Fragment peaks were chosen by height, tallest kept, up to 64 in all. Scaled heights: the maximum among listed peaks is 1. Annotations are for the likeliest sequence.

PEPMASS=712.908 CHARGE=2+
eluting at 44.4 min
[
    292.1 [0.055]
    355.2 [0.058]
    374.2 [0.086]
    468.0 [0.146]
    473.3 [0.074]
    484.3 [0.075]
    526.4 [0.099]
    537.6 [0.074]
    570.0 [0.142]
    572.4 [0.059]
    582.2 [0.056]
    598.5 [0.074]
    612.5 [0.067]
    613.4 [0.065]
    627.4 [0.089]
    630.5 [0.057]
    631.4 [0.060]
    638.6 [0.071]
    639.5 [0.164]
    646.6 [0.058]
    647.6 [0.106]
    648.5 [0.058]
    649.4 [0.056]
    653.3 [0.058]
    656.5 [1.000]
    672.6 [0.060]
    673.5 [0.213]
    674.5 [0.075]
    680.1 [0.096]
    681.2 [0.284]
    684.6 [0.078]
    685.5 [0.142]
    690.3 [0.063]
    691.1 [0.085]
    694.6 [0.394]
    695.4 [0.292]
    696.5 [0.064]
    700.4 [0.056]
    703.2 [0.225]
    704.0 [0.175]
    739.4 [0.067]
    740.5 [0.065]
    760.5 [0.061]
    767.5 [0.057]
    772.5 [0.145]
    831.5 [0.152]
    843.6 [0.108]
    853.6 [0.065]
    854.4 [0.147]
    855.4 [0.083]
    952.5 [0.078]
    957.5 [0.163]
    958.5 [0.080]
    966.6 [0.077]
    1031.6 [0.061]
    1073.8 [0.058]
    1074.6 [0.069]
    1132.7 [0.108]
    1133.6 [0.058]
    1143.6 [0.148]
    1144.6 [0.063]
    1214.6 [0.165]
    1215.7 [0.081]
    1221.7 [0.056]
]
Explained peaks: y4 at 374.2; y5 at 473.3; y6 at 572.4; y7 at 673.5; y8 at 772.5; y9 at 843.6; y10 at 957.5; y12 at 1143.6; y13 at 1214.6; y14++ at 656.5; b6 at 582.2; b7 at 653.3; b9 at 853.6; b10 at 952.5; b13 at 1221.7; y7 iso1 at 674.5; y10 iso1 at 958.5; y12 iso1 at 1144.6; y13 iso1 at 1215.7
Candidate: LPAGENAVTVVAVGK
P(correct): 0.99
Modifications: none
Formula: C63H109N17O20
Observed mass: 1423.801 Da

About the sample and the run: Digestion of the proteins employed trypsin. The mass spectrometer used was LTQ Orbitrap Velos, with CID as the fragmentation method. Fragment tolerance: 0.5 m/z.